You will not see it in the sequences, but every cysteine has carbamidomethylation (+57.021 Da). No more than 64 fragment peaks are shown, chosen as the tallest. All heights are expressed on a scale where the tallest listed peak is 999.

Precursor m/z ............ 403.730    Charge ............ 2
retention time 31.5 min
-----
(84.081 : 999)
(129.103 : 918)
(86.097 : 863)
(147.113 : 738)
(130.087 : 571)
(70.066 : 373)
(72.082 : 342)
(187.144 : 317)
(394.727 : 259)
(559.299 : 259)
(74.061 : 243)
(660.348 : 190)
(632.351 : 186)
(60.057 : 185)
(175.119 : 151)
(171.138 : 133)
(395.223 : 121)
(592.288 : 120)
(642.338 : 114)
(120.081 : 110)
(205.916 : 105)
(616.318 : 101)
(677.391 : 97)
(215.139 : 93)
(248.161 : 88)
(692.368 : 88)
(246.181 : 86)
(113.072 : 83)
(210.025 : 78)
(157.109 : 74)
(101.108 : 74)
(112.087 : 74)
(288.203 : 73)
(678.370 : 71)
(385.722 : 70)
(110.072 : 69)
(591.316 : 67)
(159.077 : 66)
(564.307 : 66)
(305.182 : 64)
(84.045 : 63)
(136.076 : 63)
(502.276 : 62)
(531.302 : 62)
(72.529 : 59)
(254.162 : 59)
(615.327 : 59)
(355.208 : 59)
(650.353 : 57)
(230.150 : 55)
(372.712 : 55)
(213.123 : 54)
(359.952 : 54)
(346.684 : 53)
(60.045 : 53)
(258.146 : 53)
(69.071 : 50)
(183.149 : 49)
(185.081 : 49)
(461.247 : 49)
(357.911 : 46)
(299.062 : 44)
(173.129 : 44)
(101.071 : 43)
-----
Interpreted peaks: 70.07 imm. P, 74.06 imm. T, 84.08 imm. K-NH3, 101.11 imm. K, 112.09 imm. R-NH3, 120.08 imm. F, 129.10 y1-H2O, 130.09 y1-NH3, 147.11 y1, 230.15 y2-H2O, 248.16 y2, 254.16 b2, 305.18 y3, 355.21 b3, 394.73 precursor-H2O^2, 502.28 b4, 531.30 a5, 559.30 b5, 632.35 a6, 642.34 b6-H2O, 650.35 y6, 660.35 b6
Putative peptide: RPTFGTK
Match probability: 99%
Modifications: none
Formula: C36H59N11O10
Intensity explained: 56%
Backbone bonds with an ion: 6 of 6
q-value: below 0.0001
From protein: 1-aminocyclopropane-1-carboxylate oxidase 4 (ACO4, Q06588)
Organism: Arabidopsis thaliana

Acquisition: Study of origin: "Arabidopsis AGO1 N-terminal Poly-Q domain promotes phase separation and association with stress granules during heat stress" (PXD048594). The sample originates from Arabidopsis thaliana. The sample: material: seedlings, GFP immunoprecipitate. Enzyme used for proteolysis: trypsin. MS instrument: Q Exactive Plus.